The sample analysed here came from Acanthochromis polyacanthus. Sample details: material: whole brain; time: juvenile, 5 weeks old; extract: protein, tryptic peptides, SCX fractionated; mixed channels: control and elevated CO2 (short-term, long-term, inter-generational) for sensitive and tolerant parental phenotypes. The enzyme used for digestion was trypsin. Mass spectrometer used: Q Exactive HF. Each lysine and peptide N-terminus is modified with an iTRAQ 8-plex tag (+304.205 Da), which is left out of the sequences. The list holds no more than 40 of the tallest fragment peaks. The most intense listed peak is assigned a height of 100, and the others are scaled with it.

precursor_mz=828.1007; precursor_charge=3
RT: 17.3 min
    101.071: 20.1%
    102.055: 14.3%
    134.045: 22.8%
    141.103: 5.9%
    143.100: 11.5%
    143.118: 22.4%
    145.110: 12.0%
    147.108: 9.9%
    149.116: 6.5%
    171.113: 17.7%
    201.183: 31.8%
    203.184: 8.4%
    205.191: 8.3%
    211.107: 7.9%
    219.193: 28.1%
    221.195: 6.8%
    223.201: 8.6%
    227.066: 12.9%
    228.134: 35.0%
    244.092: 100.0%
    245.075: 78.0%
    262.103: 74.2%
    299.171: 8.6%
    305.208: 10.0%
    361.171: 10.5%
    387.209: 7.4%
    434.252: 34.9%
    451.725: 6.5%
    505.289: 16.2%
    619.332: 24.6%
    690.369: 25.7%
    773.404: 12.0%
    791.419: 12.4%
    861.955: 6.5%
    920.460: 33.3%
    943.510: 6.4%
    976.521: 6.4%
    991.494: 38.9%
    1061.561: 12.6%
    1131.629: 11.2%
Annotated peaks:
y1 +D	134.045
y2 +Q	262.103
y3 +V	361.171
b1 +E	434.252
b2 +A	505.289
b3 +N	619.332
b4 +A	690.369
b5 +T	791.419
b6 +E	920.460
b7 +A	991.494
b11^2+	861.955
b13^2+ +QT	976.521
b15^2+ +VA	1061.561
y2-H2O	244.092
y2-NH3	245.075
b5-H2O	773.404
VA-CO internal	143.118
VA internal	171.113
VQ internal	228.134
AVQ internal	299.171
immonium Q	101.071
immonium E	102.055
Leading candidate: EANATEAPSKDQTVAVQD (almost certain)
Formula: C90[13C]14H172N28[15N]2O39; Mass error: -0.2 ppm; Bond coverage: 12 of 17; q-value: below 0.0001; Protein: Brain abundant membrane attached signal protein 1 (A0A3Q1H150); Organism: Acanthochromis polyacanthus